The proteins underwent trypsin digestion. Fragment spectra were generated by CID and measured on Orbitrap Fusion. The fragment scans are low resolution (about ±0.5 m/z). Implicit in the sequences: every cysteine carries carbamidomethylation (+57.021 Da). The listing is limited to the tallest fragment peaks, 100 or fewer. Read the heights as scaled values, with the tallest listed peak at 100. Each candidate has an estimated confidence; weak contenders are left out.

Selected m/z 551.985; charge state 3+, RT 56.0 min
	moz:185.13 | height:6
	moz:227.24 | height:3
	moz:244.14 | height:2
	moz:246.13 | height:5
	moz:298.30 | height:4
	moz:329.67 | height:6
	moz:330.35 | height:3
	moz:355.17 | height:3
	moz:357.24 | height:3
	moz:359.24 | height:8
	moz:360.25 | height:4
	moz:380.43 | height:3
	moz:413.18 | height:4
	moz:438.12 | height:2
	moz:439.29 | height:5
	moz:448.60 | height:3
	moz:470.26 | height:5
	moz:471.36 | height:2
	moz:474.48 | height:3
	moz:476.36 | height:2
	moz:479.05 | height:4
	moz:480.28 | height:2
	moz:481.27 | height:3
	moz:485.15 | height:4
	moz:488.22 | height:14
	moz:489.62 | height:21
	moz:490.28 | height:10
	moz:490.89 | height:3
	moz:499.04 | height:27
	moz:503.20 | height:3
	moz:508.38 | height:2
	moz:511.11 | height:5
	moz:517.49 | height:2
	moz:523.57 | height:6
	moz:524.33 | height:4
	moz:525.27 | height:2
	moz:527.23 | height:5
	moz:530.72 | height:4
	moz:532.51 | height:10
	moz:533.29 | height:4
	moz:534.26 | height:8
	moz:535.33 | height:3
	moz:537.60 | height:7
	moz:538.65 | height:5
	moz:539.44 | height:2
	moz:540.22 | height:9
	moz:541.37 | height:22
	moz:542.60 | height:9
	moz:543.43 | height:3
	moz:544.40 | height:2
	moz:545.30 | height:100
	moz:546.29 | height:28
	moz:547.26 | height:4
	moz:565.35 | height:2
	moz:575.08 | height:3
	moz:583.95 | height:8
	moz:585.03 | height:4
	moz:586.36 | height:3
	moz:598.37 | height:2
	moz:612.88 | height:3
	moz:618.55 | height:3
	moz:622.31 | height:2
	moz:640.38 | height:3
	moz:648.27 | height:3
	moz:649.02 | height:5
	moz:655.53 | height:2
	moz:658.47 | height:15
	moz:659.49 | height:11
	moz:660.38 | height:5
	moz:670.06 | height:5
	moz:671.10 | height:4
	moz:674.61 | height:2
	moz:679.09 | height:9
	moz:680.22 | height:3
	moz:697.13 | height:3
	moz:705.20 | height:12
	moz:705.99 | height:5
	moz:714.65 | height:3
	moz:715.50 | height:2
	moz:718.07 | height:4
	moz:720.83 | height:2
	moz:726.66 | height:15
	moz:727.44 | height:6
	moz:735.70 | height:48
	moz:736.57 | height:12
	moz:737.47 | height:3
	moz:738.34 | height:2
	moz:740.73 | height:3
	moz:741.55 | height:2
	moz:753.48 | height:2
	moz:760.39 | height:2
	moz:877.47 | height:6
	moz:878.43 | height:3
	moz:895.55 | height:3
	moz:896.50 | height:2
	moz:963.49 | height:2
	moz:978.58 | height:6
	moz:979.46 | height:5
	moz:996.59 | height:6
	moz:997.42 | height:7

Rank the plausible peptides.
ALLDKPADATLGELAR (0.99)

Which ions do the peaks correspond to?
  185.13 b2
  246.13 y2
  298.30 b3
  359.24 y3
  470.26 y4-H2O
  488.22 y4
  499.04 b10^2
  541.37 b5
  545.30 y5
  546.29 y5 isotope
  658.47 y6
  679.09 y13^2
  705.20 b14^2
  726.66 y14-H2O^2
  735.70 y14^2
  895.55 b9
  896.50 b9 isotope
  996.59 b10

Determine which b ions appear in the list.
b2, b3, b5, b9, b10 and b14.